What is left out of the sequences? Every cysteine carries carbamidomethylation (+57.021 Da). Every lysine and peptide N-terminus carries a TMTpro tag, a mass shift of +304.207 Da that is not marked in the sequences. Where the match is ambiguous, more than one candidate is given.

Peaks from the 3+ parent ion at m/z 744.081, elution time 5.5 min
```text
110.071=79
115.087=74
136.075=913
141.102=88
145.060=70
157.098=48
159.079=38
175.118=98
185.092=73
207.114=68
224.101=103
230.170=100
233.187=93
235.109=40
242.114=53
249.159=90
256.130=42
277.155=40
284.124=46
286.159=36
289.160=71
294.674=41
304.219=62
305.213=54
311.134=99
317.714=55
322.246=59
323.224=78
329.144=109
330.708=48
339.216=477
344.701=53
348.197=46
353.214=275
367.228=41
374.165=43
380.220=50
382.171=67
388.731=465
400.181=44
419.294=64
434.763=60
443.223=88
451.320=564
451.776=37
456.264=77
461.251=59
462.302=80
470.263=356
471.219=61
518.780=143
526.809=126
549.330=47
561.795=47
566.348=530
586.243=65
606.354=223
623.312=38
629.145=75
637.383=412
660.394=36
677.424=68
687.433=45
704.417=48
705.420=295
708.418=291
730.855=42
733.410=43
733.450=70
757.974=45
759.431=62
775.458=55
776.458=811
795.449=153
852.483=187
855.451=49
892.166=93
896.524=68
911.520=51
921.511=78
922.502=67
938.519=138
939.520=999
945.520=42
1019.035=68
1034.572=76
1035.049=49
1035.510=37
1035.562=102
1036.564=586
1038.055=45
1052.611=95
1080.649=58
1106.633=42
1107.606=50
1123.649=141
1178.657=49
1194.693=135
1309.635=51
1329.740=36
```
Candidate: R[+0.9840]SGVAYIAAPSGSAADK
Posterior probability: 0.90
Modified residues: citrullination on R1
Elemental formula: C85[13C]14H162N22[15N]4O31
Theoretical neutral mass: 2229.2250 Da
Matched intensity: 72%
Backbone bonds with an ion: 15 of 16
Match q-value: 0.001
Order taken from the database: P10-S11
Labelled peaks:
451.320,y1 +K
566.348,y2 +D
637.383,y3 +A
708.418,y4 +A
795.449,y5 +S
852.483,y6 +G
1036.564,y8 +PS
518.780,y8++
1107.606,y9 +A
462.302,b1 +R[+0.9840]
549.330,b2 +S
606.354,b3 +G
705.420,b4 +V
353.214,b4++
776.458,b5 +A
388.731,b5++
939.520,b6 +Y
470.263,b6++
1052.611,b7 +I
526.809,b7++
1123.649,b8 +A
1194.693,b9 +A
294.674,b3-H2O++
344.701,b4-NH3++
759.431,b5-NH3
380.220,b5-NH3++
921.511,b6-H2O
922.502,b6-NH3
461.251,b6-H2O++
1035.562,b7-NH3
1106.633,b8-NH3
677.424,a4
911.520,a6
145.060,int. SG
157.098,int. GV
185.092,int. PS
207.114,int. AY-CO
224.101,int. PSG-H2O
235.109,int. AY
242.114,int. PSG
249.159,int. YI-CO
256.130,int. APS
277.155,int. YI
329.144,int. PSGS
400.181,int. PSGSA
471.219,int. PSGSAA
136.075,imm Y
305.213,tag ion

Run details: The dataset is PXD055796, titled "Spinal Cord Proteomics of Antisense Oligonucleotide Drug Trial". The sample comes from Homo sapiens. Enzyme used for proteolysis: trypsin. The fragmentation method was HCD, and the measurements were made on Orbitrap Astral.